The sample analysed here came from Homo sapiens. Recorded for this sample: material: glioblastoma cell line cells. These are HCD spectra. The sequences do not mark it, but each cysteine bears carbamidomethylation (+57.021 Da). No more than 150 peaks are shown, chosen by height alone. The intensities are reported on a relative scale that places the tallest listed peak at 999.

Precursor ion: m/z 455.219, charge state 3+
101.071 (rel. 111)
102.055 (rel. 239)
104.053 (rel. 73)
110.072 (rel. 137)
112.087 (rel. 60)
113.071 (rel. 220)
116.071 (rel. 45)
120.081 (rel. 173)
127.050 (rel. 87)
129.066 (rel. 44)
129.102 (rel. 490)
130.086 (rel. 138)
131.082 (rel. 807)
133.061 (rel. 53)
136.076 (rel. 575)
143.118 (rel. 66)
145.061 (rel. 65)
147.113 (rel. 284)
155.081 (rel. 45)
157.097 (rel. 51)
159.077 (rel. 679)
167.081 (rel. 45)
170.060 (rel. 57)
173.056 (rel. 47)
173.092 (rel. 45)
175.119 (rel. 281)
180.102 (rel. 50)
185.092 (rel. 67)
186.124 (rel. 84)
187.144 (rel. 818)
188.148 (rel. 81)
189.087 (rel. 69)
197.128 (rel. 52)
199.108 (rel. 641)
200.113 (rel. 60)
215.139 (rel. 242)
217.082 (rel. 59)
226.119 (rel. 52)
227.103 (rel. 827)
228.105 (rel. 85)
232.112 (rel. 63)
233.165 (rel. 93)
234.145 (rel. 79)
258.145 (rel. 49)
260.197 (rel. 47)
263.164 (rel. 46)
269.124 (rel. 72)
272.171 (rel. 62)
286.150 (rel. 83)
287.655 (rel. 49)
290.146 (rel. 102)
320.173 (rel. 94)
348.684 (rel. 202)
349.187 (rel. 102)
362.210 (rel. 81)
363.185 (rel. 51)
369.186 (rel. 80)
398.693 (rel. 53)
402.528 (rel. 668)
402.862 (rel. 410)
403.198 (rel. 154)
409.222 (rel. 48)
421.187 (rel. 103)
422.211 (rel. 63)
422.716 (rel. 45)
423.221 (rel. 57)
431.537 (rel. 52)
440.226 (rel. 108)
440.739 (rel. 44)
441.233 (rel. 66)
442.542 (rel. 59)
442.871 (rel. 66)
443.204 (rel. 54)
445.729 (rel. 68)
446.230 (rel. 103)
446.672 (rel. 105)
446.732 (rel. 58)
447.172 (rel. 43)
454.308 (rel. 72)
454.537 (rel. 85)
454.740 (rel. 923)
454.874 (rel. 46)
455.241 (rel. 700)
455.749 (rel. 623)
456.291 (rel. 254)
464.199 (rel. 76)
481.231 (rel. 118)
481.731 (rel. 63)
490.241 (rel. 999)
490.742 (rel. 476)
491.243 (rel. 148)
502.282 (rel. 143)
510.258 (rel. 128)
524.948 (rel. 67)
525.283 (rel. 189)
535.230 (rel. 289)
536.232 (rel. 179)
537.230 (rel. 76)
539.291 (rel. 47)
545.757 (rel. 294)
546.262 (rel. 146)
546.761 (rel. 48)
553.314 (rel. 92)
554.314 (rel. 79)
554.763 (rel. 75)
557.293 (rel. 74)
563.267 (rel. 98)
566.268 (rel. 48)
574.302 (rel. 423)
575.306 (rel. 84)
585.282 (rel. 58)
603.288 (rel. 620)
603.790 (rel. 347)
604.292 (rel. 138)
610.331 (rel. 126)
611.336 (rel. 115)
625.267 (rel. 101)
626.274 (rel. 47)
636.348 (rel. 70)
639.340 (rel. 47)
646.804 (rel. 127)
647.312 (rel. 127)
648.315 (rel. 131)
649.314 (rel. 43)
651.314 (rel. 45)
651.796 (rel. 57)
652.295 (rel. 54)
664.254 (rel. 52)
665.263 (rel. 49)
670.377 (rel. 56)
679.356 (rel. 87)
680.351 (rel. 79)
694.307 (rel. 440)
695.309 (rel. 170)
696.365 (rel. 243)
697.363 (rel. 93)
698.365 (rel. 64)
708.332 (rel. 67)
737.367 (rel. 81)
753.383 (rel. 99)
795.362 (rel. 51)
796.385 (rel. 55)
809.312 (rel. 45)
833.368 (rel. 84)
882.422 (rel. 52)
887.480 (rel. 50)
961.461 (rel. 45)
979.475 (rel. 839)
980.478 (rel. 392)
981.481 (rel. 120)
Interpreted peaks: 147.113 -> y1 +K, 363.185 -> y3 +SE, 510.258 -> y4 +F, 753.383 -> y6 +KD, 882.422 -> y7 +E, 979.475 -> y8 +P, 490.241 -> y8++, 554.763 -> y9++ +E, 603.288 -> y10++ +P, 402.528 -> y10+++, 646.804 -> y11++ +S, 431.537 -> y11+++, 159.077 -> b2 +AS, 129.102 -> y1-H2O, 130.086 -> y1-NH3, 258.145 -> y2-H2O, 173.092 -> y3-H2O++, 961.461 -> y8-H2O, 481.231 -> y8-H2O++, 545.757 -> y9-H2O++, 131.082 -> a2, 102.055 -> imm E, 120.081 -> imm F, 402.862 -> y10+++ iso1, 403.198 -> y10+++ iso2, 481.731 -> y8-H2O++ iso1, 490.742 -> y8++ iso1, 491.243 -> y8++ iso2, 546.262 -> y9-H2O++ iso1, 546.761 -> y9-H2O++ iso2, 603.790 -> y10++ iso1, 604.292 -> y10++ iso2, 647.312 -> y11++ iso1, 980.478 -> y8 iso1, 981.481 -> y8 iso2
Proposed sequence: ASPEPEKDFSEK (near certain, 99%)
Formula: C59H90N14O23 | Share of listed intensity explained: 39% | Source protein: MYND-type zinc finger-containing chromatin reader ZMYND8 (ZMYND8, Q9ULU4) | Order taken from the database: K7-D8, S10-E11